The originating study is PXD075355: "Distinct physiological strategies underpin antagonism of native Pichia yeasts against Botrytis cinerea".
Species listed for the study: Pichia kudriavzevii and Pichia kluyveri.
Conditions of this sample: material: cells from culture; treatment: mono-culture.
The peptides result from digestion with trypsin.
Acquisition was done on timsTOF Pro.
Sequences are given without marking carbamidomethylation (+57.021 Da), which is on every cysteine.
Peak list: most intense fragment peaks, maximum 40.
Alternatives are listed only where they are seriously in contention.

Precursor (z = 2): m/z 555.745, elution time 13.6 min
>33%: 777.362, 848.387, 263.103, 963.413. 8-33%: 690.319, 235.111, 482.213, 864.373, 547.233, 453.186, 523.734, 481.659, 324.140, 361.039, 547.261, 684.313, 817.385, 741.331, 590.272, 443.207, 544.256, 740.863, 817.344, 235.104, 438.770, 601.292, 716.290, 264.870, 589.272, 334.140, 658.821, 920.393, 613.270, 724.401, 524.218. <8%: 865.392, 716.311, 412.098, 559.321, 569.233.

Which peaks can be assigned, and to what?
y5 (589.272), y6 +T (690.319), y7 +S (777.362), y8 +A (848.387), y9 +D (963.413), y9 2+ (482.213), b2 +FD (263.103), b3 +A (334.140), b7 (716.290), a2 (235.111), parent-NH3 2+ (547.233)

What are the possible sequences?
FDASTGHFTQ, 99%

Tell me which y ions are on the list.
y5, y6, y7, y8 and y9.

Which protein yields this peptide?
Pry3 protein (DAPK24_044070, A0AAV5RB14, Pichia kluyveri), residues 260 to 269.

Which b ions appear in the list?
b2, b3 and b7.

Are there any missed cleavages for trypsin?
Missed cleavages: none.